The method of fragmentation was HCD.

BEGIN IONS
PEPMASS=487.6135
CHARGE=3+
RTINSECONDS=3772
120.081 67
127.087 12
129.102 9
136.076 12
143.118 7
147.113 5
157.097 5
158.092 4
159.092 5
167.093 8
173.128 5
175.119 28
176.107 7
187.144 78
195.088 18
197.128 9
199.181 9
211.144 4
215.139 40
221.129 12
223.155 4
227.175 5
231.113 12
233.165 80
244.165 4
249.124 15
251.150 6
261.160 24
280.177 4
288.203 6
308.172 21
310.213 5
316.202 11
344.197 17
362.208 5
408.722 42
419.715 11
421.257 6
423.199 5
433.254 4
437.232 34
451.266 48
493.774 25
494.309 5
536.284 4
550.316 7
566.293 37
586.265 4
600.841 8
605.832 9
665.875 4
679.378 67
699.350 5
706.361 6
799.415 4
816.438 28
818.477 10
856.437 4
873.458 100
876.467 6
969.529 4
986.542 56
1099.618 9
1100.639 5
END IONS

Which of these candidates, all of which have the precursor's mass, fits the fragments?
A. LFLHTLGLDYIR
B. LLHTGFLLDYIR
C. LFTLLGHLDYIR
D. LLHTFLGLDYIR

LFTLLGHLDYIR, listed as C. Matched fragment ions of the b and y series: 7 for A, 6 for B, 16 for C and 6 for D.

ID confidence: 99%
Explained peaks: 120.081 = F immonium; 136.076 = Y immonium; 158.092 = y1-NH3; 167.093 = int. GH-CO; 175.119 = y1; 187.144 = int. TL-CO; 195.088 = int. GH; 197.128 = int. TL-H2O; 199.181 = int. LL-CO; 215.139 = int. TL; 221.129 = int. FT-CO; 223.155 = int. HL-CO; 227.175 = int. LL; 231.113 = int. FT-H2O; 233.165 = a2; 249.124 = int. FT; 251.150 = int. HL; 261.160 = b2; 288.203 = y2; 308.172 = int. LGH; 344.197 = b3-H2O; 362.208 = b3; 408.722 = y6++; 421.257 = int. LLGH; 423.199 = int. GHLD; 433.254 = y3-H2O; 437.232 = y7++; 451.266 = y3; 493.774 = y8++; 550.316 = y9++; 566.293 = y4; 600.841 = y10++; 679.378 = y5; 799.415 = y6-NH3; 816.438 = y6; 856.437 = y7-NH3; 873.458 = y7; 986.542 = y8; 1099.618 = y9